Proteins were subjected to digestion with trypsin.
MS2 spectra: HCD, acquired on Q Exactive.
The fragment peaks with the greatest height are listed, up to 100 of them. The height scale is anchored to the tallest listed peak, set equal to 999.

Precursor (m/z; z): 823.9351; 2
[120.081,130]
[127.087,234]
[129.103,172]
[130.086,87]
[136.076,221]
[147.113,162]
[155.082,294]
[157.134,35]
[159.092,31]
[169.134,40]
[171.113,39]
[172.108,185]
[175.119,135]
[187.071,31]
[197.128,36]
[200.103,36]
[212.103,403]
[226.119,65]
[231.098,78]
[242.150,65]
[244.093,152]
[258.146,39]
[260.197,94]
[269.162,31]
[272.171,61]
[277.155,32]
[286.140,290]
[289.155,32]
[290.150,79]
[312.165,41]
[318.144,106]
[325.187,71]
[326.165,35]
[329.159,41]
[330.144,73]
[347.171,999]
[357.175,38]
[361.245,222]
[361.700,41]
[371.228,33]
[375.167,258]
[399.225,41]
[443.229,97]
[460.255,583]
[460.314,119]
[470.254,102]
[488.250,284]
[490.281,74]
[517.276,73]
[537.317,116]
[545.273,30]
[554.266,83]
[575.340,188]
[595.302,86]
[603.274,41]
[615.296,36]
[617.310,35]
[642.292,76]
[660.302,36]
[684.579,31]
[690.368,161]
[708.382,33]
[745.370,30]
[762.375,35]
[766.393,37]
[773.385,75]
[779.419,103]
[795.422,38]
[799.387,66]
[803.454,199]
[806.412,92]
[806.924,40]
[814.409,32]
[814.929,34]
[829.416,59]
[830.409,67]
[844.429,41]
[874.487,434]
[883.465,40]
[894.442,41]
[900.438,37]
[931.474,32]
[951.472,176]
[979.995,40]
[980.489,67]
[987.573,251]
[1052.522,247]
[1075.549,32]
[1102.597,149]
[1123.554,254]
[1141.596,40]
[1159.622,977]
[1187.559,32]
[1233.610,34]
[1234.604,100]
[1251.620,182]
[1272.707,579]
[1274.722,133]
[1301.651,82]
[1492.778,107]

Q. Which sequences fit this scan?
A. {"GPGYLGDIAIDDVTLK": "99%"}

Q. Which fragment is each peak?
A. y1 = 147.113, y2 = 260.197, y3 = 361.245, y4 = 460.314, y5 = 575.340, y6 = 690.368, y7 = 803.454, y8 = 874.487, y9 = 987.573, y10 = 1102.597, y11 = 1159.622, y12 = 1272.707, y14 = 1492.778, y15^2+ = 795.422, b2 = 155.082, b3 = 212.103, b4 = 375.167, b5 = 488.250, b6 = 545.273, b7 = 660.302, b8 = 773.385, b9 = 844.429, b12 = 1187.559, y1-H2O = 129.103, y1-NH3 = 130.086, b7-H2O = 642.292, a2 = 127.087, a4 = 347.171, a5 = 460.255, a6 = 517.276, p-H2O^2+ = 814.929, int LG = 171.113, int YL = 277.155, int LGD = 286.140, int PGY = 318.144, int GDIA = 357.175, int LGDI = 399.225, int PGYLGD = 603.274, immonium Y = 136.076

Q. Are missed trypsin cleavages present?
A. Zero.

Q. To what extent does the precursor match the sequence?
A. -0.4 ppm, based on a calculated m/z of 823.9354.

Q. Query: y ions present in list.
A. y1, y2, y3, y4, y5, y6, y7, y8, y9, y10, y11, y12, y14 and y15.